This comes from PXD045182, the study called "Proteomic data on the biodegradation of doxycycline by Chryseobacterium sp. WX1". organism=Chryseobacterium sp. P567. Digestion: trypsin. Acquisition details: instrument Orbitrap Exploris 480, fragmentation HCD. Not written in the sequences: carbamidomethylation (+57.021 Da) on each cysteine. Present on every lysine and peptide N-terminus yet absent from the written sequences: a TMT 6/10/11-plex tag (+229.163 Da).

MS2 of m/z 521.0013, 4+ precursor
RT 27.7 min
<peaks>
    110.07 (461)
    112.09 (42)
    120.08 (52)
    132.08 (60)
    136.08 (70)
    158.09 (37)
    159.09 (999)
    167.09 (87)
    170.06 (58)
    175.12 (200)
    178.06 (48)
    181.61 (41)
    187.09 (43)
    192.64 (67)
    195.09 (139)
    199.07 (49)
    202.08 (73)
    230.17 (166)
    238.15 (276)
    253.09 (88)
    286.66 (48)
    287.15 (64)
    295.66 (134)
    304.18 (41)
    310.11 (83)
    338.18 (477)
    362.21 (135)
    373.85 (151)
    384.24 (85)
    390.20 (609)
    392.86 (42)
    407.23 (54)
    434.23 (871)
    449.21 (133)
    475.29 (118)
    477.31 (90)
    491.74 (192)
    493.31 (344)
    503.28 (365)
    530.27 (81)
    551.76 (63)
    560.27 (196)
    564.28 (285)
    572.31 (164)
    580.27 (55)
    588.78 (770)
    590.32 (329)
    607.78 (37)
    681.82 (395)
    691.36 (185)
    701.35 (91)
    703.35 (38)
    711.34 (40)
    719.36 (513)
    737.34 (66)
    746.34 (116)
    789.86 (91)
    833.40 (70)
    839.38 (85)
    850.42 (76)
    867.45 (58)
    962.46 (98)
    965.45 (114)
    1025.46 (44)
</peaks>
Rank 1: CISEWGHDFRPEYR [high]
Calculated mass: 2079.9788 Da; Mass error: -1.3 ppm; Share of listed intensity explained: 83%; Bonds covered: 11 of 13; Residues the ladder does not order: F9-R10, P11-E12
Labelled peaks:
  175.12 y1
  338.18 y2
  564.28 y4
  867.45 y6
  434.23 y6^2
  491.74 y7^2
  560.27 y8^2
  373.85 y8^3
  588.78 y9^2
  392.86 y9^3
  681.82 y10^2
  746.34 y11^2
  789.86 y12^2
  390.20 b1
  503.28 b2
  590.32 b3
  719.36 b4
  962.46 b6
  607.78 b8^2
  158.09 y1-NH3
  703.35 y5-NH3
  850.42 y6-NH3
  965.45 y7-NH3
  551.76 y8-NH3^2
  580.27 y9-NH3^2
  737.34 y11-H2O^2
  572.31 b3-H2O
  701.35 b4-H2O
  362.21 a1
  475.29 a2
  691.36 a4
  167.09 int GH-CO
  195.09 int GH
  253.09 int HD
  304.18 int FR
  310.11 int GHD
  530.27 int FRPE
  110.07 Imm-H
  112.09 Imm-R-NH3
  120.08 Imm-F
  136.08 Imm-Y
  159.09 Imm-W
  230.17 tag ion